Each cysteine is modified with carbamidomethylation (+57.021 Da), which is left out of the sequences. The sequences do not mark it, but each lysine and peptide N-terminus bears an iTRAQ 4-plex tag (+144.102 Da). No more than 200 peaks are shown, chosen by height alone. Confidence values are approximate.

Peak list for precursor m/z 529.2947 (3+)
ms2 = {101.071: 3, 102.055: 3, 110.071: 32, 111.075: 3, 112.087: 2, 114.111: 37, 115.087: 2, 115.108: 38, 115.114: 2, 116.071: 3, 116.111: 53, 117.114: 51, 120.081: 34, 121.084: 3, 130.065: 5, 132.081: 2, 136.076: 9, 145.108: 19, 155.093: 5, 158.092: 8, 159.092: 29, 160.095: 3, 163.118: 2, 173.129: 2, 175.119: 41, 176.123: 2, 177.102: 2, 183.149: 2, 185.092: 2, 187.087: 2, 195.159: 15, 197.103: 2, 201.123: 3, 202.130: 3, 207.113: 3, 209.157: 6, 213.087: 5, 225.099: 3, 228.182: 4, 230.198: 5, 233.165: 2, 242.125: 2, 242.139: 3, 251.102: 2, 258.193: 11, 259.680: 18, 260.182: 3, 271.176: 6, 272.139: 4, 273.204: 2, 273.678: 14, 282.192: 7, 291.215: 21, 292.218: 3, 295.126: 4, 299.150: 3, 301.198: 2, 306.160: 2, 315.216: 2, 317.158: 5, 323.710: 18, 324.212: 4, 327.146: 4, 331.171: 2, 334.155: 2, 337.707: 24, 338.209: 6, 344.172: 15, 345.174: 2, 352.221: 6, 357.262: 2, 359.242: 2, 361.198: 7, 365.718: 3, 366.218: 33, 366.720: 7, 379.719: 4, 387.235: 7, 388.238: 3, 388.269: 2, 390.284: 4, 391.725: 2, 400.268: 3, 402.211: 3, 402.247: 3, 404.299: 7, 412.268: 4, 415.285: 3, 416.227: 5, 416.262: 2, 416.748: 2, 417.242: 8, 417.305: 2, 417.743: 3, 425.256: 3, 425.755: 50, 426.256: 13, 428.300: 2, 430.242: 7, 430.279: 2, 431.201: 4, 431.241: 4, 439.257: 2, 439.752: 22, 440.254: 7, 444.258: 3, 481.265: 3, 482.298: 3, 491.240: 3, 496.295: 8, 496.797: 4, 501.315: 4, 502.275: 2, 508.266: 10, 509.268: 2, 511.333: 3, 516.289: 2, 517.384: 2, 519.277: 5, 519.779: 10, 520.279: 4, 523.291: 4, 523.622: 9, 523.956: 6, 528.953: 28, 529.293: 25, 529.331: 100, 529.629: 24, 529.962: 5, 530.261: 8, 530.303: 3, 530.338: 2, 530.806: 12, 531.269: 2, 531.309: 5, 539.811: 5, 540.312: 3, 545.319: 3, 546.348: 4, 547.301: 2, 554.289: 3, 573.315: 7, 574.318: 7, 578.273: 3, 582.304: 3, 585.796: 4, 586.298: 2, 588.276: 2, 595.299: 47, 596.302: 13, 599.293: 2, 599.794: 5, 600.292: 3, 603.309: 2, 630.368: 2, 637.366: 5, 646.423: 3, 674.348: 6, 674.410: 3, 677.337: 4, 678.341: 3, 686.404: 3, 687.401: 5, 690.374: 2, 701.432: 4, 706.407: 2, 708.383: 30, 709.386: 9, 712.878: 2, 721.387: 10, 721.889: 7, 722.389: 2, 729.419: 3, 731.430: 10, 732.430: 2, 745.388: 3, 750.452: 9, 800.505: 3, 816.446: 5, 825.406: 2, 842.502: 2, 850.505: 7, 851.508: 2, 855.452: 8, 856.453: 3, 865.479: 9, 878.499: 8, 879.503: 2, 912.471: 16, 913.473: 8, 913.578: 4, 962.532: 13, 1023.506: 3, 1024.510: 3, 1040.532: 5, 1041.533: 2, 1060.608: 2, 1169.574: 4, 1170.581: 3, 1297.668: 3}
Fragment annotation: 101.071 immonium Q | 102.055 immonium E | 112.087 immonium R-NH3 | 114.111 tag reporter | 115.108 tag reporter | 115.114 tag reporter | 116.111 tag reporter | 117.114 tag reporter | 120.081 immonium F | 121.084 immonium F isotope | 145.108 cleaved tag | 158.092 y1-NH3 | 159.092 immonium W | 160.095 immonium W isotope | 173.129 internal LS-CO | 175.119 y1 | 176.123 y1 isotope | 201.123 internal LS | 209.157 b1^2 | 273.678 b2^2 | 306.160 internal FW-CO | 334.155 internal FW | 337.707 b3^2 | 338.209 b3^2 isotope | 344.172 y2-NH3 | 345.174 y2-NH3 isotope | 361.198 y2 | 366.218 b4^2 | 366.720 b4^2 isotope | 417.305 b1 | 439.752 b5^2 | 440.254 b5^2 isotope | 491.240 y3-NH3 | 496.295 b6^2 | 496.797 b6^2 isotope | 508.266 y3 | 509.268 y3 isotope | 523.291 precursor-H2O^3 | 523.622 precursor-NH3^3 | 523.956 precursor-NH3^3 isotope | 529.293 precursor^3 | 529.629 precursor^3 isotope | 529.962 precursor^3 2nd isotope | 539.811 b7^2 | 540.312 b7^2 isotope | 546.348 b2 | 578.273 y4-NH3 | 595.299 y4 | 596.302 y4 isotope | 674.410 b3 | 690.374 y5-H2O | 708.383 y5 | 709.386 y5 isotope | 731.430 b4 | 732.430 b4 isotope | 850.505 a5 | 851.508 a5 isotope | 855.452 y6 | 856.453 y6 isotope | 878.499 b5 | 879.503 b5 isotope | 912.471 y7 | 913.473 y7 isotope | 1023.506 y8-NH3 | 1024.510 y8-NH3 isotope | 1040.532 y8 | 1041.533 y8 isotope | 1060.608 b7-H2O | 1169.574 y9 | 1170.581 y9 isotope
Call: KEQGFLSFWR, confident, 99%
Modifications: only the fixed ones; Monoisotopic mass: 1584.8656 Da; Bond coverage: 9 of 9; Observed mass: 1584.862 Da; Termini: one end was not made by the enzyme; Order taken from the database: none

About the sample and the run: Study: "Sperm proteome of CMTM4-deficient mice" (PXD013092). Organism: Mus musculus. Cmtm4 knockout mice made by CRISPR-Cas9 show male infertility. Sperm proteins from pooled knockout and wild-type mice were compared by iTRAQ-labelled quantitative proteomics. The sample: material: sperm; itraq mix: Cmtm4 knockout and wild type. Digestion enzyme: trypsin. The mass spectrometer was Q Exactive.